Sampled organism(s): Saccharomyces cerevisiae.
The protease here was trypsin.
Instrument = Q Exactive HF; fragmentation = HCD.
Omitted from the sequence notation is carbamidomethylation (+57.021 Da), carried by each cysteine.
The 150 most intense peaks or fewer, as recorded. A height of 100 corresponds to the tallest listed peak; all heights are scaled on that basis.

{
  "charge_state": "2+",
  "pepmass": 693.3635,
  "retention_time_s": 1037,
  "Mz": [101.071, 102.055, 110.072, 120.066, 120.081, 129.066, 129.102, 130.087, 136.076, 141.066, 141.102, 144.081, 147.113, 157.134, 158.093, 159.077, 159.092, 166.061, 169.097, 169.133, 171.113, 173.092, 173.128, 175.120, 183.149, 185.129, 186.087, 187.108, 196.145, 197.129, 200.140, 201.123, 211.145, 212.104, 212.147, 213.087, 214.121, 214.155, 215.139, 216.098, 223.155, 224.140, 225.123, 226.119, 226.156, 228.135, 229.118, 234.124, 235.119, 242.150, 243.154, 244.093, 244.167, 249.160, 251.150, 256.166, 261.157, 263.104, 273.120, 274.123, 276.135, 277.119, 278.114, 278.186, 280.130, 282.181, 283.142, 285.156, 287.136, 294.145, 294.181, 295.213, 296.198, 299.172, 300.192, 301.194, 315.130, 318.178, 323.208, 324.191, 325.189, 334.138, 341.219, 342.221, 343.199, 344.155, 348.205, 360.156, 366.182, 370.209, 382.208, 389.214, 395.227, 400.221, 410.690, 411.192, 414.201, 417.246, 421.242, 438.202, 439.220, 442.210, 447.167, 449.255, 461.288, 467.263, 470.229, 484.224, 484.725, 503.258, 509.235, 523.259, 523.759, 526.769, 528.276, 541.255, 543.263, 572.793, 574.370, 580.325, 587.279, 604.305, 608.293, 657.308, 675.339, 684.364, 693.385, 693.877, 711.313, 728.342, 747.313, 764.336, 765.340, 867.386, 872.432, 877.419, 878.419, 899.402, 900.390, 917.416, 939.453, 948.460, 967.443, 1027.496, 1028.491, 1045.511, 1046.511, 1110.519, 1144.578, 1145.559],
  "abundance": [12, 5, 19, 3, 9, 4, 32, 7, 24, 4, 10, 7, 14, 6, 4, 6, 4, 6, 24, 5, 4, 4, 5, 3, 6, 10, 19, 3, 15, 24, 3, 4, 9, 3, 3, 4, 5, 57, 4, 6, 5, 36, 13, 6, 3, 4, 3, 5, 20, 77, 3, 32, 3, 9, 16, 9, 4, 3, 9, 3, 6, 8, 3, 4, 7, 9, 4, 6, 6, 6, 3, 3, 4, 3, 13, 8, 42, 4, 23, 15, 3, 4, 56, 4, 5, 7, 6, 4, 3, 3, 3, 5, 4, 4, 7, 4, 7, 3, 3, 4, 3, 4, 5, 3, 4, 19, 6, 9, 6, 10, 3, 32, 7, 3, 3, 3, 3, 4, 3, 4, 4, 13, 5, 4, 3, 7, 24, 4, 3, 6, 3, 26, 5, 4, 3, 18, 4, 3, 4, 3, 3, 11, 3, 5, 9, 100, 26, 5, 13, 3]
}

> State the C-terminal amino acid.
Lysine, written K.

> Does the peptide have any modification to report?
Modifications to report: none.

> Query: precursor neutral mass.
1384.712 Da [(m/z − 1.00728) × 2].

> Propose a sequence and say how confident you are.
1. QLVPAICTNAGNK | firm, 99%

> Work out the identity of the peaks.
147.113 (y1), 261.157 (y2), 318.178 (y3), 389.214 (y4), 503.258 (y5), 604.305 (y6), 764.336 (y7), 877.419 (y8), 948.460 (y9), 1045.511 (y10), 523.259 (y10 2+), 1144.578 (y11), 572.793 (y11 2+), 242.150 (b2), 341.219 (b3), 129.102 (y1-H2O), 130.087 (y1-NH3), 587.279 (y6-NH3), 294.145 (y6-NH3 2+), 747.313 (y7-NH3), 1027.496 (y10-H2O), 1028.491 (y10-NH3), 224.140 (b2-H2O), 225.123 (b2-NH3), 323.208 (b3-H2O), 324.191 (b3-NH3), 421.242 (b4-NH3), 101.071 (a1), 214.155 (a2), 684.364 (precursor-H2O 2+), 129.066 (internal AG), 141.102 (internal PA-CO), 157.134 (internal AI-CO), 158.093 (internal NA-CO), 169.097 (internal PA), 169.133 (internal VP-CO), 185.129 (internal AI), 186.087 (internal NA), 197.129 (internal VP), 216.098 (internal TN), 274.123 (internal IC), 282.181 (internal PAI), 287.136 (internal TNA), 344.155 (internal TNAG), 442.210 (internal PAIC), 447.167 (internal CTNA), 543.263 (internal PAICT), 243.154 (b2 13C), 342.221 (b3 13C), 523.759 (y10 2+ 13C), 765.340 (y7 13C), 878.419 (y8 13C), 1046.511 (y10 13C)